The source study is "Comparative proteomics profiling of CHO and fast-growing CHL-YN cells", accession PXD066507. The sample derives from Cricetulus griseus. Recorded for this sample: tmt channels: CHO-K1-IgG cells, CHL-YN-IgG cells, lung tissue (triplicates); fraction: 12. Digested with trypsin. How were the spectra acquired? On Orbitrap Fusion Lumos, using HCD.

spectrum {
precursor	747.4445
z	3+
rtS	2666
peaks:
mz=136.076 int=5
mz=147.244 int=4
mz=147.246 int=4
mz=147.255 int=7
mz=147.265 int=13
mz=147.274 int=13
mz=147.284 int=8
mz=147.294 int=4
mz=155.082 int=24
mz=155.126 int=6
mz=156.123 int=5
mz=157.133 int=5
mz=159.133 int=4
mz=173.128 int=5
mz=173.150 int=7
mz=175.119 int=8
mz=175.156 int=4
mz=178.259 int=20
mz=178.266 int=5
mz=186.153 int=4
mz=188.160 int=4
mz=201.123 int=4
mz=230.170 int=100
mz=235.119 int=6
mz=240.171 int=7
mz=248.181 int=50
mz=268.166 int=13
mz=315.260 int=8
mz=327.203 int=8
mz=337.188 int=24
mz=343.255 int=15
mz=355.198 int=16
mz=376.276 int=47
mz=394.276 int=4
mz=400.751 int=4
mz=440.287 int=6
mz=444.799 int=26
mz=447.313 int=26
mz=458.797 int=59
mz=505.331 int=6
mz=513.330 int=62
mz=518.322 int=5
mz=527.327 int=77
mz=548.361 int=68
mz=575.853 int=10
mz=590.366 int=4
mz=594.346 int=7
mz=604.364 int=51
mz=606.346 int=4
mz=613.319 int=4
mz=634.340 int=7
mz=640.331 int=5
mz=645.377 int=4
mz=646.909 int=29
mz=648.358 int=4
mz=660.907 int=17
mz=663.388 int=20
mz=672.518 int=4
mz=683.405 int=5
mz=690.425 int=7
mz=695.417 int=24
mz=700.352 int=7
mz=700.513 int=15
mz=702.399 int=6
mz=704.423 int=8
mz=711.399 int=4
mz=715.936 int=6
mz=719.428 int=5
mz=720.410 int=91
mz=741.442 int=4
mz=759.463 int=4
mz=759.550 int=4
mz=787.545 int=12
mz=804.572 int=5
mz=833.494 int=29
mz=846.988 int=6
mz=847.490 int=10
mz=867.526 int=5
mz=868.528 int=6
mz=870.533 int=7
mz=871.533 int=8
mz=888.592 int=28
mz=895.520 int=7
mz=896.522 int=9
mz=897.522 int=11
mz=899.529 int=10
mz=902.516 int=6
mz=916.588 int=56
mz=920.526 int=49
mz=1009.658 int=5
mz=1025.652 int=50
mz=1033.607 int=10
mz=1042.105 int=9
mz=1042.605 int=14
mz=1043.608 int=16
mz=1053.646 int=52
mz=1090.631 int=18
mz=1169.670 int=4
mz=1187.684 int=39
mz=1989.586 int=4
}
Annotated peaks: 376.276 = y1 +K(+229.16) | 447.313 = y2 +A | 548.361 = y3 +T | 663.388 = y4 +D | 720.410 = y5 +G | 833.494 = y6 +I | 920.526 = y7 +S | 1033.607 = y8 +L | 1090.631 = y9 +G | 1187.684 = y10 +P | 594.346 = y10++ | 343.255 = b1 +(+229.16)-I | 700.513 = b2 +K(+229.16) | 787.545 = b3 +S | 394.276 = b3++ | 916.588 = b4 +E | 458.797 = b4++ | 1053.646 = b5 +H | 527.327 = b5++ | 575.853 = b6++ +P | 604.364 = b7++ +G | 660.907 = b8++ +L | 704.423 = b9++ +S | 846.988 = b12++ +IGD | 645.377 = y4-H2O | 702.399 = y5-H2O | 902.516 = y7-H2O | 1169.670 = y10-H2O | 518.322 = b5-H2O++ | 695.417 = b9-H2O++ | 315.260 = a1 | 672.518 = a2 | 759.550 = a3 | 888.592 = a4 | 1025.652 = a5 | 741.442 = parent-H2O+++ | 155.082 = int PG | 173.128 = int LS-CO | 201.123 = int LS | 235.119 = int HP | 268.166 = int PGL | 355.198 = int PGLS | 711.399 = int K(+229.16)SEH | 230.170 = cleaved tag | 847.490 = b12++ isotope
Rank 1: (+229.16)-IK(+229.16)SEHPGLSIGDTAK(+229.16)
Match probability: 99%
Calculated monoisotopic mass: 2239.3145 Da
Explained intensity: 68%
Backbone bonds with an ion: 14 of 14
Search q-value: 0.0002
Observed mass: 2239.312 Da